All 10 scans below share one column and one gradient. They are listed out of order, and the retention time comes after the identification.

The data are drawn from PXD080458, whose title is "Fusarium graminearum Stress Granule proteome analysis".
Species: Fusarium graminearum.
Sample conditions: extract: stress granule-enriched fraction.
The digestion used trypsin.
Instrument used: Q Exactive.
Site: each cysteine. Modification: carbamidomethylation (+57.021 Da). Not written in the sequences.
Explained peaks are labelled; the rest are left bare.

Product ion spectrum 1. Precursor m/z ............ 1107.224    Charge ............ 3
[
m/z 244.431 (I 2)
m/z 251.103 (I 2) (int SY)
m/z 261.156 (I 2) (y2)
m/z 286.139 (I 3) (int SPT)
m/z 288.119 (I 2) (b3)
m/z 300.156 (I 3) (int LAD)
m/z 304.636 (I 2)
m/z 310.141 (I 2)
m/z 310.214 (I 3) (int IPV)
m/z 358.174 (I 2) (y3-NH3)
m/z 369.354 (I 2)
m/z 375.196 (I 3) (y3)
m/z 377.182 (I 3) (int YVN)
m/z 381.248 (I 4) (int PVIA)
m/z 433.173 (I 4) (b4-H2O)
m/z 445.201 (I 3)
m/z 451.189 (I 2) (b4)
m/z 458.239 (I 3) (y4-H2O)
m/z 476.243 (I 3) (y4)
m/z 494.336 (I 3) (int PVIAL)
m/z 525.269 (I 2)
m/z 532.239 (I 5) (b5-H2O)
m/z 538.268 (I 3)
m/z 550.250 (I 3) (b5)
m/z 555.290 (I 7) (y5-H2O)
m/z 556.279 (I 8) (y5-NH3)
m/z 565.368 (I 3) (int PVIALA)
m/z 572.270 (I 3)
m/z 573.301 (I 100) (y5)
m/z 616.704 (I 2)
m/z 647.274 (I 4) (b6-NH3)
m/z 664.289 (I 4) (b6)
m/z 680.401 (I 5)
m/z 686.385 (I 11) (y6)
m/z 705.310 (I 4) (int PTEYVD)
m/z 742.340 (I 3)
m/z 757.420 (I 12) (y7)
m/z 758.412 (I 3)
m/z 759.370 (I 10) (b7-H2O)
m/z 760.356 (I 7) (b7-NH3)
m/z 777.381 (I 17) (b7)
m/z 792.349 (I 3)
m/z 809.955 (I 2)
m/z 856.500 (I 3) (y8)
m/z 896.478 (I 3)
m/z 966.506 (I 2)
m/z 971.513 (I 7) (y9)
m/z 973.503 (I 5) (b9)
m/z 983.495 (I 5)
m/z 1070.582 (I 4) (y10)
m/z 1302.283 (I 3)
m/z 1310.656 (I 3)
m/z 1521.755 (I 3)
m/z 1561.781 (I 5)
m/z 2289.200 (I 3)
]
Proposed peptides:
1. EASYVNIPVIALADTDSPTEYVDVAIPTNNK (99%)
Eluted at 67.0 min

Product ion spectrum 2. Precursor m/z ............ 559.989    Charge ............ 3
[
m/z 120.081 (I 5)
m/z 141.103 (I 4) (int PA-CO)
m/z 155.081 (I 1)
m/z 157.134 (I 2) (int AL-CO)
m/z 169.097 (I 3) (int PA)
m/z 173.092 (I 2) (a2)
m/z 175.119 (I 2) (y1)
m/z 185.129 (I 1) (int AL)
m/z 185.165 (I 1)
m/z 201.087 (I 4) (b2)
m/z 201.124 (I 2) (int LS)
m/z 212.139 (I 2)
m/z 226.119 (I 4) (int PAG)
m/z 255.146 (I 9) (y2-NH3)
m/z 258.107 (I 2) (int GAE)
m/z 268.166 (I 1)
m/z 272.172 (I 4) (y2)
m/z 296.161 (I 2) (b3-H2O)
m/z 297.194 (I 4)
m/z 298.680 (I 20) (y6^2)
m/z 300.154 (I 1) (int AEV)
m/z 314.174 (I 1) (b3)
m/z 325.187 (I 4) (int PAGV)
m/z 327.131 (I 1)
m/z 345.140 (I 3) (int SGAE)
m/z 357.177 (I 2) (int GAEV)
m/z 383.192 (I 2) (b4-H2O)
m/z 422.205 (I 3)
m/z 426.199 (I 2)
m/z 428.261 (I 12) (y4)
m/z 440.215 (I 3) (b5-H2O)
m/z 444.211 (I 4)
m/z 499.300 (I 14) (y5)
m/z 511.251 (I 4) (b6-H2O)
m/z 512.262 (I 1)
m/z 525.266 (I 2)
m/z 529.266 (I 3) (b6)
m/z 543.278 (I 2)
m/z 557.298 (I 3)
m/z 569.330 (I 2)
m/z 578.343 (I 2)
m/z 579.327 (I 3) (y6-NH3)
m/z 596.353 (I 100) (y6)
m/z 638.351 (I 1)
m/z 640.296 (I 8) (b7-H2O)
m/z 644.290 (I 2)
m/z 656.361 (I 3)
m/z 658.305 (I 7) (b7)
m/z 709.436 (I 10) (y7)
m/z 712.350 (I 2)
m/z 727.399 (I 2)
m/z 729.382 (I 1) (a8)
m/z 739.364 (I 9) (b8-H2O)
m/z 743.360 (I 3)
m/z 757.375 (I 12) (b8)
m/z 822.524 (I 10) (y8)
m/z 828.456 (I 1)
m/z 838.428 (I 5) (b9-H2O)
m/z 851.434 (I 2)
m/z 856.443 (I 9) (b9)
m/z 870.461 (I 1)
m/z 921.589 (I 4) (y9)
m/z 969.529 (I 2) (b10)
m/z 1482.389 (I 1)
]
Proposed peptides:
1. EALSGAEVVLIPAGVPR (99%)
Eluted at 53.8 min

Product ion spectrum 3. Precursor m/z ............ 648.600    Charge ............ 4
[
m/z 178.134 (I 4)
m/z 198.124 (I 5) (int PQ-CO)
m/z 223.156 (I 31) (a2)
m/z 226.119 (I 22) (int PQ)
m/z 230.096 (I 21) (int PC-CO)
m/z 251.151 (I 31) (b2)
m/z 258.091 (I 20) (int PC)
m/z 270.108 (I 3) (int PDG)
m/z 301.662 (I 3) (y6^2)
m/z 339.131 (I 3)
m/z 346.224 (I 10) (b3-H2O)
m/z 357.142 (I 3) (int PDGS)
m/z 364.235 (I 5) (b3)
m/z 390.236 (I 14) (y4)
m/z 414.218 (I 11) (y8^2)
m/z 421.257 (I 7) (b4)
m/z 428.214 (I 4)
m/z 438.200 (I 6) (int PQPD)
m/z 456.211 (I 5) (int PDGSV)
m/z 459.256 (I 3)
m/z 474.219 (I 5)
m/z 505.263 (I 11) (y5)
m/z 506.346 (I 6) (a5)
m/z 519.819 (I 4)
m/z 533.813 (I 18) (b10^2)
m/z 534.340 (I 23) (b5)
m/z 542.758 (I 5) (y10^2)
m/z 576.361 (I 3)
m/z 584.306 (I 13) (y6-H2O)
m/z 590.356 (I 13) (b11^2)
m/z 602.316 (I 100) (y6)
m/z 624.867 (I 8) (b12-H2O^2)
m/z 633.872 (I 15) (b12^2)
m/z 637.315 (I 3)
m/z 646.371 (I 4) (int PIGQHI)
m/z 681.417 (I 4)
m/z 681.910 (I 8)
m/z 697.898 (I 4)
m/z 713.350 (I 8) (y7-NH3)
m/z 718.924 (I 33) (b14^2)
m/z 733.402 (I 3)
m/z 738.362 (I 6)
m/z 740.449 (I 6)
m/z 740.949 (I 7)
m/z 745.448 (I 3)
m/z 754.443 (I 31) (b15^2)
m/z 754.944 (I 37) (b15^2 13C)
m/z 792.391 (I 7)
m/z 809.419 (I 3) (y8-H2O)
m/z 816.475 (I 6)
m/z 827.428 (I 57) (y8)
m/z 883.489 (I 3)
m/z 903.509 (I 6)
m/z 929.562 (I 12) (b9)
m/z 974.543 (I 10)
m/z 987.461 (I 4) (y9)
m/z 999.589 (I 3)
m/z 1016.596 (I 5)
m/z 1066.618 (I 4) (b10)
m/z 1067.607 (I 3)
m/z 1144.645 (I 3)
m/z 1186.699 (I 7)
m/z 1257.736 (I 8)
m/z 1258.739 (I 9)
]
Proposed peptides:
1. HILGLPIGQHISIGAPCPQPDGSVK (99%)
Eluted at 48.5 min

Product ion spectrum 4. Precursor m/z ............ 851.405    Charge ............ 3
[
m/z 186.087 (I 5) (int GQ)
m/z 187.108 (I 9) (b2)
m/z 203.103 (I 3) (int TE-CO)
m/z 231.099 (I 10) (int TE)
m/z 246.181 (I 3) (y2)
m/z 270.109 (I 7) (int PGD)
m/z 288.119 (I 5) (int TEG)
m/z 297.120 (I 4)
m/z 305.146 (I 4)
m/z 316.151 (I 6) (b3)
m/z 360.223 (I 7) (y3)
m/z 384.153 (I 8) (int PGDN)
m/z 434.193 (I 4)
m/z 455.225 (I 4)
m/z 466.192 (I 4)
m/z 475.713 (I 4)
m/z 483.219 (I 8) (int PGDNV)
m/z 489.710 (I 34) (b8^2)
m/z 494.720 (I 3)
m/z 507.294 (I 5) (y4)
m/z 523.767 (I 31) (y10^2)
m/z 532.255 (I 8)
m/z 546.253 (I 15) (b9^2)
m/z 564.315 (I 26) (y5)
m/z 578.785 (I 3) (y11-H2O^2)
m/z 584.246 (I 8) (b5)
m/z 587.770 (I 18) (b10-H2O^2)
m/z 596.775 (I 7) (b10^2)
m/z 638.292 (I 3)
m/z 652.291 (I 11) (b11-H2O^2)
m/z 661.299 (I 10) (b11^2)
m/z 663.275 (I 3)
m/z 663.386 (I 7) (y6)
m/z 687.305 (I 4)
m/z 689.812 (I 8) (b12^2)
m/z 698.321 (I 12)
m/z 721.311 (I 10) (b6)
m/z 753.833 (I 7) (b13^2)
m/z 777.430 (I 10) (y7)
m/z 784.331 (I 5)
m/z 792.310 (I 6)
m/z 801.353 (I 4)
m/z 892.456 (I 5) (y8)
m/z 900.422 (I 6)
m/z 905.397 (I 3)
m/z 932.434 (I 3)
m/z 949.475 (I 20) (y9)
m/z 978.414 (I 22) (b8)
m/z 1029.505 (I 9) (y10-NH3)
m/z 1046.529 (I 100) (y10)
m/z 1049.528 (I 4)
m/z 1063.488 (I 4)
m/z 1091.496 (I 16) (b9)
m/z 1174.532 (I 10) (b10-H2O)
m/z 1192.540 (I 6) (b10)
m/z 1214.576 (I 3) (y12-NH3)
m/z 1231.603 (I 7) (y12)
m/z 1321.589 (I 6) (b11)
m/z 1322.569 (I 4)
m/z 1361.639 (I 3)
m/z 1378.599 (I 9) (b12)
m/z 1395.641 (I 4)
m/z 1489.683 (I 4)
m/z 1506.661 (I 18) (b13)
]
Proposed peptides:
1. SVEMHHEQLTEGQPGDNVGFNVK (90%)
Eluted at 33.2 min

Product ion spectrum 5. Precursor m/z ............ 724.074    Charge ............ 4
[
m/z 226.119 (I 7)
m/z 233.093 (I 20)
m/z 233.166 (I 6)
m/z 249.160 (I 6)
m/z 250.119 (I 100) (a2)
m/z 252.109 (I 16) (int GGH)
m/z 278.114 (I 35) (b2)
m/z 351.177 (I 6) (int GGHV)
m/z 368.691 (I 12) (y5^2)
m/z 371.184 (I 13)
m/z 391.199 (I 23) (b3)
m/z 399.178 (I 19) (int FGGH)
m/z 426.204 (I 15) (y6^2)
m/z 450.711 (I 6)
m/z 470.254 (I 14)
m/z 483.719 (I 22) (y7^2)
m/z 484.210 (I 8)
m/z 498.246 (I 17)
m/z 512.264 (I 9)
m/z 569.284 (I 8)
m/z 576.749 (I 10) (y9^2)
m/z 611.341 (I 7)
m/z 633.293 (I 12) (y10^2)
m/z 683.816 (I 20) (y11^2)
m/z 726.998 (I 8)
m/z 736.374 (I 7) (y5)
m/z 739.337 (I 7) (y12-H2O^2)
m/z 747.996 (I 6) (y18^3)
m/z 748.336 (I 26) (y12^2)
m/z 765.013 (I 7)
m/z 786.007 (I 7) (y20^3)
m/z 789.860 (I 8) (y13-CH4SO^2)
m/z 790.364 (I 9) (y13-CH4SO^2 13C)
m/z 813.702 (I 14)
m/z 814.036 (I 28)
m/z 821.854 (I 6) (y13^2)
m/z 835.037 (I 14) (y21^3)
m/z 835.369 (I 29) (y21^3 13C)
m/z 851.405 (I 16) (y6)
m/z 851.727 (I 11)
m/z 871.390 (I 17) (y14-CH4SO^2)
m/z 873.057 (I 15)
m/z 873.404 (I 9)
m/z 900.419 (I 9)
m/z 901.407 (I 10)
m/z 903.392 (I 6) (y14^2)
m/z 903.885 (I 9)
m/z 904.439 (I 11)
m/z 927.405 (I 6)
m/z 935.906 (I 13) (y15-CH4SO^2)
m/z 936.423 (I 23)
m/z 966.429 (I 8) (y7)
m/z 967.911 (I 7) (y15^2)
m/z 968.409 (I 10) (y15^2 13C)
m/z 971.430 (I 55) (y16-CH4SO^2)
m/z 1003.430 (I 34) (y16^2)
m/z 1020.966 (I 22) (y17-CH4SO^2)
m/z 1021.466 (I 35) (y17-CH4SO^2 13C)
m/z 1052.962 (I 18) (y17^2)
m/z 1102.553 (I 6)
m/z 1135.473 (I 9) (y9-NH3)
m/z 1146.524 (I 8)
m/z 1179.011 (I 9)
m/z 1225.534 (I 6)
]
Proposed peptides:
1. NYIFGGHVAEYM[+15.9949]ETLADDDEERFR (99%)
Eluted at 45.3 min

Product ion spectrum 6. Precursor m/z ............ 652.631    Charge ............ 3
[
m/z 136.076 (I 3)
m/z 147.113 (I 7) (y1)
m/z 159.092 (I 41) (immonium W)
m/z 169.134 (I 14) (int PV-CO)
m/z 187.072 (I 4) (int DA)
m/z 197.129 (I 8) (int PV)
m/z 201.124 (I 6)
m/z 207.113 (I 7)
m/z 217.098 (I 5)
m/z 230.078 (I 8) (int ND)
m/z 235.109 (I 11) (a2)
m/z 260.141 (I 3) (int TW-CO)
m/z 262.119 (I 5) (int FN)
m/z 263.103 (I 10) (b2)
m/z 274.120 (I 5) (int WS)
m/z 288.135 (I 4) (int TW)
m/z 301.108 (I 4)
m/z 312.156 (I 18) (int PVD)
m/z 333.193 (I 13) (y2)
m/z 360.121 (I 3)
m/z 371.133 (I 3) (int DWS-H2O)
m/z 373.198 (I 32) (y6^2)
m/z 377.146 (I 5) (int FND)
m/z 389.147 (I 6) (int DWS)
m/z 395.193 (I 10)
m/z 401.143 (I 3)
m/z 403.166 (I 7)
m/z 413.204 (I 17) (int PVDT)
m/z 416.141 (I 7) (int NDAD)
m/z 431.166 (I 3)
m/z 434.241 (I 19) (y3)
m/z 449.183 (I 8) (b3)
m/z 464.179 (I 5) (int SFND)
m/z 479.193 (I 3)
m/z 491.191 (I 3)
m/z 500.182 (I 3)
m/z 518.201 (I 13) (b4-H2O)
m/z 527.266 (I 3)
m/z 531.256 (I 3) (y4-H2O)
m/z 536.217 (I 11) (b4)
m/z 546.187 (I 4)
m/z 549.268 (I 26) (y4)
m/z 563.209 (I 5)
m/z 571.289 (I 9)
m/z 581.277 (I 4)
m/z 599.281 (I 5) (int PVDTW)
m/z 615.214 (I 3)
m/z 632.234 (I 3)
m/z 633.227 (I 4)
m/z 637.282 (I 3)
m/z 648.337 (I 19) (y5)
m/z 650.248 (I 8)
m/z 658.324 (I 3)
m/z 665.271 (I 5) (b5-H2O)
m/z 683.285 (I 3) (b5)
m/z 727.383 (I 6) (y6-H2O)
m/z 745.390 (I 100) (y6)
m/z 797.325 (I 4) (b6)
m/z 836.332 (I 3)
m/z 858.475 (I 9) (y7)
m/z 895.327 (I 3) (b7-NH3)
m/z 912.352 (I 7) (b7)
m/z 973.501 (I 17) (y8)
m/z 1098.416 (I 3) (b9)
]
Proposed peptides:
1. FDWSFNDADLPVDTWK (99%)
Eluted at 63.5 min

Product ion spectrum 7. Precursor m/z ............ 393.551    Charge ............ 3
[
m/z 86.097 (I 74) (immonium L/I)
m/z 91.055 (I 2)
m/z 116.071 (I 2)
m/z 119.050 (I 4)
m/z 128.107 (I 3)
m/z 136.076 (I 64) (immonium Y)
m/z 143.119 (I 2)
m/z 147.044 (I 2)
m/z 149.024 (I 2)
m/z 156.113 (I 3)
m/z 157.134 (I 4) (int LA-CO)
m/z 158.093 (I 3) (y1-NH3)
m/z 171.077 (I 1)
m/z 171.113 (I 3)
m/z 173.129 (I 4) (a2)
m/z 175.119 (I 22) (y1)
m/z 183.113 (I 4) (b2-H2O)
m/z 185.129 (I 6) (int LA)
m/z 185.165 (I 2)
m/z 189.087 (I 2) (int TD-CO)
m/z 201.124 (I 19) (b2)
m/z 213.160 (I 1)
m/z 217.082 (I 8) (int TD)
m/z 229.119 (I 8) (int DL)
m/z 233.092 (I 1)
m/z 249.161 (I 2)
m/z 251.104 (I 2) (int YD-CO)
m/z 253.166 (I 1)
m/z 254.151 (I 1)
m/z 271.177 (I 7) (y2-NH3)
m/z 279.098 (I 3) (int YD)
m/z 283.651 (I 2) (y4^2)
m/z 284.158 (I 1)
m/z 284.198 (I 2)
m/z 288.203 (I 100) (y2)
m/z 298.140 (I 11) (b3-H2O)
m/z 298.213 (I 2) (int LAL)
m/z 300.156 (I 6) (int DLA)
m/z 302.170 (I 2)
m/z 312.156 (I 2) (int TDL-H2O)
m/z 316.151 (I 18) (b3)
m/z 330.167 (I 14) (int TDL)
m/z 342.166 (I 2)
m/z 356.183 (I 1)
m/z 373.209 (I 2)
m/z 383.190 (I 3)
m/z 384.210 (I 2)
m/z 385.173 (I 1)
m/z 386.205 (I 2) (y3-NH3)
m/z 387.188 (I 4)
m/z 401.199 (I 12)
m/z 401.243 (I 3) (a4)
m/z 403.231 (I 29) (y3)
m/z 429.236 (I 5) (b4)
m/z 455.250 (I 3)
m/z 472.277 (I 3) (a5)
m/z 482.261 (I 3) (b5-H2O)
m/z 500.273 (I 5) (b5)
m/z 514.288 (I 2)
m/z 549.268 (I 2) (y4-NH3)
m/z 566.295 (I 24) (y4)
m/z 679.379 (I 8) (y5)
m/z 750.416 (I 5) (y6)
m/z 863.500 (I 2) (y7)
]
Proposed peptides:
1. VTDLALYDIR (99%)
Eluted at 45.5 min

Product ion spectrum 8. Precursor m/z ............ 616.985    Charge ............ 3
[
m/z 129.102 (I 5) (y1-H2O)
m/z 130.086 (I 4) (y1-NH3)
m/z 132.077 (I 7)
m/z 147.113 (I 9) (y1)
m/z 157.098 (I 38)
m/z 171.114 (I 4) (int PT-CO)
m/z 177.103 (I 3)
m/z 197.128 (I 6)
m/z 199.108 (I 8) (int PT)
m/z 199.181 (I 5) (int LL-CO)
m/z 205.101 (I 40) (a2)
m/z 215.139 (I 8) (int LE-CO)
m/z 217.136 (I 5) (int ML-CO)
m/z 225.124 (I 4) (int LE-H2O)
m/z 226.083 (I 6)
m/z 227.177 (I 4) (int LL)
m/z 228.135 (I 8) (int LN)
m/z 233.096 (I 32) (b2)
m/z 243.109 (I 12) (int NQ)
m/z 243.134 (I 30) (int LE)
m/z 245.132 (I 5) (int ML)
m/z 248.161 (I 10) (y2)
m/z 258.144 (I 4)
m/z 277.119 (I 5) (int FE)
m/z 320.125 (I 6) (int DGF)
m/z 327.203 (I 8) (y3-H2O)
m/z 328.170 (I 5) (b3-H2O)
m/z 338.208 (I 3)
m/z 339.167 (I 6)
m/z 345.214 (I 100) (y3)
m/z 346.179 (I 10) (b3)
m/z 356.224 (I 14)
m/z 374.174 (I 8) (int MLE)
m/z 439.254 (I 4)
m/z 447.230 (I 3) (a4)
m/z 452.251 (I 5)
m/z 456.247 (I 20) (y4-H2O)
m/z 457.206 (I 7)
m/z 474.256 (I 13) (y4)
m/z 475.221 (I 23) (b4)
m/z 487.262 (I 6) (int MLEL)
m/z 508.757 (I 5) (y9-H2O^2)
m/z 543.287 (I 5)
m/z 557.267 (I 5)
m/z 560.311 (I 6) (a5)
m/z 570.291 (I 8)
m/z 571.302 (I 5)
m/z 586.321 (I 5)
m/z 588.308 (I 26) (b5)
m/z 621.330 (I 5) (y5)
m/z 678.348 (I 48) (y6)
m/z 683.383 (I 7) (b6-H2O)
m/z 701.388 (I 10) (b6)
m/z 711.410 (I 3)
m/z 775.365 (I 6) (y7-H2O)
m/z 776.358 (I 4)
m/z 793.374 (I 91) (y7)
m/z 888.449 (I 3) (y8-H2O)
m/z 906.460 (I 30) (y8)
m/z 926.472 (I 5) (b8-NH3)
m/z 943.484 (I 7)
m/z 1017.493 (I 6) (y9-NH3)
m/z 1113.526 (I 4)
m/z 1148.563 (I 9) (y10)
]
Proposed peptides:
1. TMLELLNQLDGFEPTK (99%)
Eluted at 67.4 min

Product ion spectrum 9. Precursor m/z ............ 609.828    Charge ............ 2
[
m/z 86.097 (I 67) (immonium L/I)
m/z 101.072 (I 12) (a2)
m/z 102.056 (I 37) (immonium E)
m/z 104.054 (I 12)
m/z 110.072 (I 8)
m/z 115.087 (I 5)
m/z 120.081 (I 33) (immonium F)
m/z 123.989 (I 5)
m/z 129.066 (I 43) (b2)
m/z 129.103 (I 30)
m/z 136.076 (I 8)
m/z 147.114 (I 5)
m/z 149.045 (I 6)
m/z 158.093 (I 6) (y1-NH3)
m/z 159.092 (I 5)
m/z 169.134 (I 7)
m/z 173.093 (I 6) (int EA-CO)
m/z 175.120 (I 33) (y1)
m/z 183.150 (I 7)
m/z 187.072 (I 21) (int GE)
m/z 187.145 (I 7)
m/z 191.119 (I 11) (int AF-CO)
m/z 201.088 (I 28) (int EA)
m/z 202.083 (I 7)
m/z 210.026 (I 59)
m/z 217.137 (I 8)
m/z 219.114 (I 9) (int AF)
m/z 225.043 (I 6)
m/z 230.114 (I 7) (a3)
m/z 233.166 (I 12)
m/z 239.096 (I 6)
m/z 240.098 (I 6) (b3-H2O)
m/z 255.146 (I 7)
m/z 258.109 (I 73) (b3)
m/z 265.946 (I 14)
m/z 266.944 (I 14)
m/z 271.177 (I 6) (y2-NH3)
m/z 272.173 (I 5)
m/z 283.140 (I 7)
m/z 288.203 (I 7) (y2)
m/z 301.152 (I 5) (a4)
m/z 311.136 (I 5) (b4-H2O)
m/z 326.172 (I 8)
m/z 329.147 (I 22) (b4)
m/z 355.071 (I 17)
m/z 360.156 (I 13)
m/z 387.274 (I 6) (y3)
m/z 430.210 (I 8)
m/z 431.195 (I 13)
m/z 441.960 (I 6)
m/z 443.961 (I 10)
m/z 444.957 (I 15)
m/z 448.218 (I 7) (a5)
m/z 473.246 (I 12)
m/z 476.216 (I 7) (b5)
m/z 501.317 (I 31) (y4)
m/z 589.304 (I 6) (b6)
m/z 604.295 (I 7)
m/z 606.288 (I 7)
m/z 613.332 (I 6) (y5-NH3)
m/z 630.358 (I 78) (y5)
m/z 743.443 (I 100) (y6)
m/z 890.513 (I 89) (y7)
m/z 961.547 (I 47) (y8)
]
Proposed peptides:
1. AGEAFIENVLR (99%)
Eluted at 50.6 min

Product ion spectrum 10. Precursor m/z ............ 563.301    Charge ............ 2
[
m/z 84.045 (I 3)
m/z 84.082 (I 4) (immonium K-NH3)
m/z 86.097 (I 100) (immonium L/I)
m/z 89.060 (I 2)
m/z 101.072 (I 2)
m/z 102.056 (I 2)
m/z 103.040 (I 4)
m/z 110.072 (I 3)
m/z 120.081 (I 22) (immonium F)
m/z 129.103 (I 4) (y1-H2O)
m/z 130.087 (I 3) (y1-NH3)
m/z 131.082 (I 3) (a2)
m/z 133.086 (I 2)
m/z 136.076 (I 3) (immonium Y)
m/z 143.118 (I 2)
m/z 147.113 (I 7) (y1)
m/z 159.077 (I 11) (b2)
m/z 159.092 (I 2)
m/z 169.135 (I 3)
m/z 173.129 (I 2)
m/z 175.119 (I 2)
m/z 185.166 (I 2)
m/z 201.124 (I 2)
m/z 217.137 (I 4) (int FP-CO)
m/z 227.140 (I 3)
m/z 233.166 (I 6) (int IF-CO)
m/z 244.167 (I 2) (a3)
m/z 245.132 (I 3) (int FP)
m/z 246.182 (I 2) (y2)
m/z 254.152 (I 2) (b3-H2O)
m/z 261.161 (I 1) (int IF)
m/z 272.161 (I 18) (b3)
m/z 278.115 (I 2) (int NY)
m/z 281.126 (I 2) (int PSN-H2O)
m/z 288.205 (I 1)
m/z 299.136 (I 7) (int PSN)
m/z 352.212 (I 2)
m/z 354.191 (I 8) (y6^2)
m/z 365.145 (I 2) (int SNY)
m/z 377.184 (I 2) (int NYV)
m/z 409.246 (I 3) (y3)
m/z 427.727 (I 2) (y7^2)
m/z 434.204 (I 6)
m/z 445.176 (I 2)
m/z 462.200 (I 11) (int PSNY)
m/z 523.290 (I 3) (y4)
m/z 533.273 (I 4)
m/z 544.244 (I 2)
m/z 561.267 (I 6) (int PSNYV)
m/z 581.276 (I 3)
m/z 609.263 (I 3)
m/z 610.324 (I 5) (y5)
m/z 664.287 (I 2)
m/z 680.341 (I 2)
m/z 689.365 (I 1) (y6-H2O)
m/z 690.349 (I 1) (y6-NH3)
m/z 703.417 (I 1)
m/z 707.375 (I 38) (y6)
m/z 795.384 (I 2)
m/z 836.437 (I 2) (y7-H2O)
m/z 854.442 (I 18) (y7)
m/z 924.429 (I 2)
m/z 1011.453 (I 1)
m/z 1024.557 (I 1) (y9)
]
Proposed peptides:
1. TGIFPSNYVK (99%)
Eluted at 41.5 min